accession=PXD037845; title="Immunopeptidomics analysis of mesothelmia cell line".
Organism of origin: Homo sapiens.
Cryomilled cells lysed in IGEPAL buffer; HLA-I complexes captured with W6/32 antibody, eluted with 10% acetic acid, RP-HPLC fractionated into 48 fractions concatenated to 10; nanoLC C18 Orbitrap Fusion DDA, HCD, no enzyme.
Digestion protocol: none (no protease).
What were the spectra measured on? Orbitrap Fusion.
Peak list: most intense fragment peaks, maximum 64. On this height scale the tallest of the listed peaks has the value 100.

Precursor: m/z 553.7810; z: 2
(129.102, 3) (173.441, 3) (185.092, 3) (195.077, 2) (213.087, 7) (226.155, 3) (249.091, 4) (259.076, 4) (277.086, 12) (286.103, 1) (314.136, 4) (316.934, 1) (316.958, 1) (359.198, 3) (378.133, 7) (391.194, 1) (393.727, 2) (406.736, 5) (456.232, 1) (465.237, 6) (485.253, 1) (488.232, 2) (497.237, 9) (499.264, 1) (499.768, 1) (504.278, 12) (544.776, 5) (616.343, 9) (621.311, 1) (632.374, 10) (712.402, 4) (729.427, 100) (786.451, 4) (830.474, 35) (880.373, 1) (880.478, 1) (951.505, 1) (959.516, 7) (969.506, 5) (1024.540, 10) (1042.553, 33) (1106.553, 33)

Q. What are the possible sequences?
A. M(ox)ETPKSREI
Match probability: 0.99

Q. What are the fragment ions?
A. 504.278 (y4), 632.374 (y5), 729.427 (y6), 830.474 (y7), 959.516 (y8), 277.086 (b2), 378.133 (b3), 488.232 (b8(2+)), 712.402 (y6-NH3), 406.736 (y7-H2O(2+)), 213.087 (b2-CH4SO), 259.076 (b2-H2O), 314.136 (b3-CH4SO), 249.091 (a2), 544.776 (parent-H2O(2+)), 1106.553 (parent), 226.155 (int(PK))

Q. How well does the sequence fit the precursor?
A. Expected m/z 553.7792; deviation +3.3 ppm.

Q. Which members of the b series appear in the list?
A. b2, b3 and b8.